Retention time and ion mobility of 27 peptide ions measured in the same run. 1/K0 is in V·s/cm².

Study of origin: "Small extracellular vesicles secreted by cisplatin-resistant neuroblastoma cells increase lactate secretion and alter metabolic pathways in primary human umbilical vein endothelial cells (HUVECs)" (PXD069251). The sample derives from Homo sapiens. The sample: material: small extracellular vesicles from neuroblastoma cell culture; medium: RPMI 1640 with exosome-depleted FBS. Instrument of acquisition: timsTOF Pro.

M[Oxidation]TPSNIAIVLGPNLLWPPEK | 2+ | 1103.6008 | 55.5 min | 1.220
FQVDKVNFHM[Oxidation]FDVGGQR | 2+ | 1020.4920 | 31.9 min | 1.153
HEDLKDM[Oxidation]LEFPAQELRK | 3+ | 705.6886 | 28.2 min | 0.957
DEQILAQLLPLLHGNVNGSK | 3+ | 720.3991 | 54.6 min | 0.976
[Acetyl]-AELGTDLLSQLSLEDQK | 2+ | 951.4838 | 52.2 min | 1.202
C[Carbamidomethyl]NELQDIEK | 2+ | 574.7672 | 19.2 min | 0.910
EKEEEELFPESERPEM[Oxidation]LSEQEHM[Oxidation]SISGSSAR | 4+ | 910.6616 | 25.9 min | 1.061
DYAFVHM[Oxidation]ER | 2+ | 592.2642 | 17.8 min | 0.901
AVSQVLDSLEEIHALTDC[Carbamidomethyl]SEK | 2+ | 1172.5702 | 46.9 min | 1.339
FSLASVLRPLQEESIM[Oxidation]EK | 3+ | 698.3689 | 46.8 min | 0.871
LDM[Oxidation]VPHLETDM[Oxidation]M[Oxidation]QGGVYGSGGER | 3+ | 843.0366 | 25.5 min | 0.926
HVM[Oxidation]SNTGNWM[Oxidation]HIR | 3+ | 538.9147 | 12.1 min | 0.829
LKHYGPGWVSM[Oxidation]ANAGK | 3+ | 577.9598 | 15.6 min | 0.796
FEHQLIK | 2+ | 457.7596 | 13.2 min | 0.801
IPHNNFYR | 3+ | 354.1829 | 13.2 min | 0.684
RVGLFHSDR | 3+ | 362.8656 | 10.7 min | 0.739
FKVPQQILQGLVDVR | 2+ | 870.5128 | 46.0 min | 1.128
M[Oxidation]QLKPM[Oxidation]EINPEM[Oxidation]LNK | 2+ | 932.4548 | 22.3 min | 1.109
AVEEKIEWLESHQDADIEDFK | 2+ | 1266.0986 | 36.3 min | 1.294
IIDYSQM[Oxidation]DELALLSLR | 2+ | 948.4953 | 48.5 min | 1.132
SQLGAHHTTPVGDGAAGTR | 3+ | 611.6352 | 10.1 min | 0.852
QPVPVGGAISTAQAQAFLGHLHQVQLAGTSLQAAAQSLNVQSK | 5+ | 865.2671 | 52.3 min | 1.119
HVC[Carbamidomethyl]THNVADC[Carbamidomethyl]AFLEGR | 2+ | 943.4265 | 20.2 min | 1.146
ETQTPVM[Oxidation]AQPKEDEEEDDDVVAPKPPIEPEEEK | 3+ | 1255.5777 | 26.7 min | 1.096
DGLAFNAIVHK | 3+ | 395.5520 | 30.0 min | 0.737
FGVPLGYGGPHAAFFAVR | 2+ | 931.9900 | 43.2 min | 1.150
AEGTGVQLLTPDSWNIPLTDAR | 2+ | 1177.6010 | 51.6 min | 1.271